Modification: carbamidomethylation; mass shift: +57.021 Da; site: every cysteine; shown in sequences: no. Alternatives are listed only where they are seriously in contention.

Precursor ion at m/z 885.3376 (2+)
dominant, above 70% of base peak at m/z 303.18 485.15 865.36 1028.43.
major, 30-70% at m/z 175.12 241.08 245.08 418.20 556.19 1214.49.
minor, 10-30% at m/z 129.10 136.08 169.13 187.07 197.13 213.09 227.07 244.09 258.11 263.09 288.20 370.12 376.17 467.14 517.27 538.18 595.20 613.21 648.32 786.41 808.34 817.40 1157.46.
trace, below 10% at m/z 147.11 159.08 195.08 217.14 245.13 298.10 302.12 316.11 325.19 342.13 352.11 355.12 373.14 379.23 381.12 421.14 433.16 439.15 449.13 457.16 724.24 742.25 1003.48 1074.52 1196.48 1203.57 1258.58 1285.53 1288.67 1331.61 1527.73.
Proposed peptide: [Gln->pyro-Glu]-QEEDAGEYGCMVDGAR (prob. 99%)
Modifications: cyclisation to pyroglutamate on the N-terminus; Matched intensity: 78%; Bonds covered: 13 of 15; Measured neutral mass: 1768.661 Da; Stretches of unproven order: Q1-E2, G14-A15
Labelled peaks:
175.12 y1
303.18 y3
418.20 y4
517.27 y5
648.32 y6
808.34 y7
865.36 y8
1028.43 y9
1157.46 y10
1214.49 y11
1285.53 y12
241.08 b2
370.12 b3
485.15 b4
556.19 b5
613.21 b6
742.25 b7
1196.48 y11-H2O
352.11 b3-H2O
467.14 b4-H2O
538.18 b5-H2O
595.20 b6-H2O
724.24 b7-H2O
213.09 a2
342.13 a3
457.16 a4
159.08 int DA-CO
187.07 int DA
227.07 int ED-H2O
244.09 int DAG
245.08 int ED
258.11 int AGE
298.10 int EDA-H2O
316.11 int EDA
373.14 int EDAG
381.12 int YGC
136.08 immonium Y

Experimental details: Sample: Homo sapiens. Fragmentation technique: HCD.